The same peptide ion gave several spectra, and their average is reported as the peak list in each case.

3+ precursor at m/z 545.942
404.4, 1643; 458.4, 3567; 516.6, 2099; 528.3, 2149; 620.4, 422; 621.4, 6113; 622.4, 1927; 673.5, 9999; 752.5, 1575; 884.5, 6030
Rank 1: (+144.10)-DNTFVYMC(+57.02)GLK(+144.10)
Estimated probability: 99%
PTMs: an iTRAQ 4-plex tag on the N-terminus, carbamidomethylation on C8 and an iTRAQ 4-plex tag on K11
Calculated mass: 1634.8040 Da
Share of listed intensity explained: 81%
Cleavages seen: 5 of 10
Order taken from the database: D1-V5, C8-G9
Assigned peaks:
mz,ion
404.4,y2
458.4,y6²⁺
621.4,y4
673.5,b10²⁺
752.5,y5
884.5,b6

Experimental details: Species: Arabidopsis thaliana. For these spectra the fragmentation method was CID. Fragment tolerance: 0.5 m/z.